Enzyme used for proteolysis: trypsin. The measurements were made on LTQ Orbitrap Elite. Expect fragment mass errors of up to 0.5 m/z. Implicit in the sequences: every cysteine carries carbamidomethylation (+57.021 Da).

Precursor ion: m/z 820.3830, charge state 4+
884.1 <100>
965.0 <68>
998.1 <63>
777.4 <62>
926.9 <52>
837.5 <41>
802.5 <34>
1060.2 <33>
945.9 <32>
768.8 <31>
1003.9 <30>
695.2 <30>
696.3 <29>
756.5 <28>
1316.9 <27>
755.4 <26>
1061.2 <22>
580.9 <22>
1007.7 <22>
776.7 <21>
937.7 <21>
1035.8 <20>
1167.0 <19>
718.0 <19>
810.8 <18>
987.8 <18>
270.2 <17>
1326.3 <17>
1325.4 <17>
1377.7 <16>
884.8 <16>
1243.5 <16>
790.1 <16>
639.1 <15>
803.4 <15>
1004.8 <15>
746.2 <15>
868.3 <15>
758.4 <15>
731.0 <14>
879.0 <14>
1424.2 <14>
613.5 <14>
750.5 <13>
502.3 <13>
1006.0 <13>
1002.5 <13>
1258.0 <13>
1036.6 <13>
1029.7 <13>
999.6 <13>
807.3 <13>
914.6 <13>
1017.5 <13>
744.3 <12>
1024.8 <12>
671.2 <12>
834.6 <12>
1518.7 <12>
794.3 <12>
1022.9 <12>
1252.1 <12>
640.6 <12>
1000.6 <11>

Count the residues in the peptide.
Number of residues: 28.

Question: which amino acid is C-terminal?
K = lysine.

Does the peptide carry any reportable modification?
Nope.

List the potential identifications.
#1 SSLVDKPFAAKEDQLLCTDCYSHEYSSK | 0.99

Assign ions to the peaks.
884.1 = y22^3 | 965.0 = y24^3 | 998.1 = y25^3 | 926.9 = y23^3 | 837.5 = y7 | 802.5 = y20^3 | 1060.2 = b19^2 | 945.9 = y15^2 | 768.8 = y12^2 | 695.2 = b13^2 | 580.9 = y9^2 | 1035.8 = y26^3 | 270.2 = b3-18 | 1325.4 = y22^2 or b23-17^2 | 613.5 = y5 or b6-17 | 502.3 = b5 | 1002.5 = b18^2

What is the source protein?
Four and a half LIM domains 2 (FHL2, A0A8C0PHY3), residues 73 to 100.

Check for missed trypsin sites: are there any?
1 (after K11).

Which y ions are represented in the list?
y7, y9, y12, y15, y20, y22, y23, y24, y25 and y26.